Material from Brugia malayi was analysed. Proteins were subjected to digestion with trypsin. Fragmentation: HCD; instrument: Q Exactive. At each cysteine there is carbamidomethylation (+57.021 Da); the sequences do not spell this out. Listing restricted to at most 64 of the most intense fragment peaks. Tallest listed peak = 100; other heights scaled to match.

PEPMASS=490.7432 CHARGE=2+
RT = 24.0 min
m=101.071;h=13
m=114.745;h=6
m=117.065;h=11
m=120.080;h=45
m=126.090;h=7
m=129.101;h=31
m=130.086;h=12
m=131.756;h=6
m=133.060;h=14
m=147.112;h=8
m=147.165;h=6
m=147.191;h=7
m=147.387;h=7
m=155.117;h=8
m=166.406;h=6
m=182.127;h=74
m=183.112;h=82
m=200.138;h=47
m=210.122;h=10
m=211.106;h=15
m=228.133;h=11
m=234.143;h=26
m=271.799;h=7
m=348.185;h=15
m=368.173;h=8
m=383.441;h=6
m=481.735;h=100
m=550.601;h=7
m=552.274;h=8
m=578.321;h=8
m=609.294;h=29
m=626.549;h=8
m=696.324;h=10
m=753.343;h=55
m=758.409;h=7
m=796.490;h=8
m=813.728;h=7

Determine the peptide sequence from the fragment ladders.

The precursor ion (m/z 490.7432, charge 2+) has a neutral mass of 979.472 Da.

y series read C-terminus first; origin at water plus a proton (19.018):
y1 147.112: +128.094 = K
y2 234.143: +87.031 = S
y ion 348.185: +114.042 = possibly N, or G + G
y ion 552.274: +204.089 = a gap that could be F + G
y ion 609.294: +57.020 = G
y ion 696.324: +87.030 = S
y ion 753.343: +57.019 = G
Spacing between the final y ion and MH+: 227.14 = a gap that could be A + R, or L/I + N, or Q + V

These steps get as far as <gap 227.14>GSG<gap 204.089><gap 114.042>SK, leaving the gaps open.

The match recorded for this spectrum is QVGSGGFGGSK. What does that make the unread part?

QV weighs 227.127, for the gap of 227.14.
GF weighs 204.090, for the gap of 204.089.
GG weighs 114.043, for the gap of 114.042.
Calculated mass 979.472 Da; observed 979.472 Da.

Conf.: near certain, 99%
Peak assignments: a1 101.071, F immonium 120.080, y1-H2O 129.101, y1-NH3 130.086, y1 147.112, a2 200.138, b2-H2O 210.122, b2-NH3 211.106, b2 228.133, y2 234.143, y4 348.185, y9-H2O 2+ 368.173, prec-H2O 2+ 481.735, y6 552.274, y7 609.294, y8 696.324, y9 753.343